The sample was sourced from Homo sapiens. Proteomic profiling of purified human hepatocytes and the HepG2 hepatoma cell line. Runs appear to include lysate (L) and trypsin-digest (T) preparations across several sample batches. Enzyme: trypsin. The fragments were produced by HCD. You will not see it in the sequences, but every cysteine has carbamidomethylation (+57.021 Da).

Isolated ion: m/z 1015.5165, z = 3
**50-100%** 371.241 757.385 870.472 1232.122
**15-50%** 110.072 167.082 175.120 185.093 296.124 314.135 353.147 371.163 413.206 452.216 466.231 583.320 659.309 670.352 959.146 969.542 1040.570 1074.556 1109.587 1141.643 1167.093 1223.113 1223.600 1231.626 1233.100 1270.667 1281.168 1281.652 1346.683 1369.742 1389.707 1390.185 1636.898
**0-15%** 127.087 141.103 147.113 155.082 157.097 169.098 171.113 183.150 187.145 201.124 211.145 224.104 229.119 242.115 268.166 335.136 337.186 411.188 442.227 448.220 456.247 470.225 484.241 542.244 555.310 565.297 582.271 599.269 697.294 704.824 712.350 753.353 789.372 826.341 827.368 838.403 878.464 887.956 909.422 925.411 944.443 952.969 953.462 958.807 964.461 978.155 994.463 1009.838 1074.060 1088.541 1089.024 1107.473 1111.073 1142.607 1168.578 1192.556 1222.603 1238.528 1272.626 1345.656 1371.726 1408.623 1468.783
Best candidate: IGPSEVEN[Deamidated]ALMEHPAVVETAVISSPDPVR (0.99)
PTMs: deamidation on N8 | Molecular formula: C132H214N34O46S | Mass error: +3.4 ppm | Share of listed intensity explained: 69% | Bond coverage: 22 of 28 | Protein match: Acyl-coenzyme A synthetase ACSM2A, mitochondrial (ACSM2A, Q08AH3) | Residues whose order the peaks leave open: I1-G2, L10-H13, P25-D26, P27-V28
Fragment matches: 371.241 -> y3, 757.385 -> y7, 1232.122 -> b24 2+ isotope, 870.472 -> y8, 969.542 -> y9, 1167.093 -> y22 2+, 583.320 -> b6, 1636.898 -> y16, 1231.626 -> b24 2+, 959.146 -> y27 3+ isotope, 110.072 -> immonium H, 1109.587 -> y21 2+, 670.352 -> y6, 1223.113 -> b24-NH3 2+, 314.135 -> internal PSE, 1270.667 -> y12, 1141.643 -> y11, 1369.742 -> y13, 1281.168 -> y24 2+, 1040.570 -> y10, 413.206 -> internal PSEV, 175.120 -> y1, 185.093 -> internal PS, 466.231 -> b5-H2O, 296.124 -> internal PSE-H2O, 167.082 -> internal PS-H2O, 1074.556 -> y20 2+ isotope, 157.097 -> internal PS-CO, 224.104 -> internal GPS-H2O, 484.241 -> b5, 242.115 -> internal GPS, 127.087 -> internal GP-CO, 1222.603 -> b24-H2O 2+, 827.368 -> b8, 268.166 -> b3, 753.353 -> b14 2+, 155.082 -> internal GP, 565.297 -> b6-H2O, 229.119 -> internal EV, 958.807 -> y27 3+, 542.244 -> internal PSEVE, 1408.623 -> b13, 337.186 -> b4-H2O, 838.403 -> b16 2+, 712.350 -> b7, 169.098 -> internal PA, 704.824 -> b13 2+, 878.464 -> y17-H2O 2+, 1468.783 -> y14, 1272.626 -> y24-NH3 2+, 1074.060 -> y20 2+, 456.247 -> a5, 201.124 -> internal IS, 1009.838 -> parent-NH3 3+, 994.463 -> b10-NH3, 1345.656 -> y25 2+, 171.113 -> b2, 141.103 -> internal PA-CO